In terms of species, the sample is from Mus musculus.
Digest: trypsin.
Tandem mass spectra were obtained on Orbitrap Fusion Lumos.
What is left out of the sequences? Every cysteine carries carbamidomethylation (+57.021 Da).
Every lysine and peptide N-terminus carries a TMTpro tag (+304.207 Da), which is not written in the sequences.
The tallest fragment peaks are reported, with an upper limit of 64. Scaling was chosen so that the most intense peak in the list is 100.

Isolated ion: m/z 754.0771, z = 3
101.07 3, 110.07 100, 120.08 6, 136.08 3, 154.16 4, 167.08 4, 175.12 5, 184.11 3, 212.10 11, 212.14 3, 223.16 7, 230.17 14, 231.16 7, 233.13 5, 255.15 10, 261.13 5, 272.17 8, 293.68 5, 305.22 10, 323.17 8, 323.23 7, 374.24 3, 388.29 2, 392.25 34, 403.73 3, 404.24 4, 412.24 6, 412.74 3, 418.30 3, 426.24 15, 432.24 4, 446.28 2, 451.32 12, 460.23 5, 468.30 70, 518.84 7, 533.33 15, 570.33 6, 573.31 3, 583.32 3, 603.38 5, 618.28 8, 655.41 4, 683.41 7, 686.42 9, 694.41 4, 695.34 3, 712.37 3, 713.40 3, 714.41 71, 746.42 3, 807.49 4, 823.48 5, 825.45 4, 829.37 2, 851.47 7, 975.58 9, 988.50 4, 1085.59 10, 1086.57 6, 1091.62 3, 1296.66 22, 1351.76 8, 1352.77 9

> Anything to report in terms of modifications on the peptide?
No, there is none to report.

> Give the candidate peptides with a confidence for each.
SPPQHIPNPYLEDPVPR, 0.99

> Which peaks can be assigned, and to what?
y1+ = 175.12, y2+ = 272.17, y4+ = 468.30, y5+ = 583.32, y6+ = 712.37, y7+ = 825.45, y8+ = 988.50, y11+ = 1296.66, b1+ = 392.25, b4+ = 714.41, b5+ = 851.47, b5++ = 426.24, y2-NH3+ = 255.15, y6-NH3+ = 695.34, a4+ = 686.42, a5+ = 823.48, int(PN-CO) = 184.11, int(PN) = 212.10, int(PY-CO) = 233.13, int(PY) = 261.13, int(PPQ) = 323.17, int(PPQH) = 460.23, int(PYLED) = 618.28, imm(Q) = 101.07, imm(H) = 110.07, imm(Y) = 136.08, intact tag = 305.22

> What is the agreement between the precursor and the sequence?
Against the calculated m/z of 754.0730, the error is +5.4 ppm.

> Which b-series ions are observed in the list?
b1, b4 and b5.

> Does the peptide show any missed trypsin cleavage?
There are none.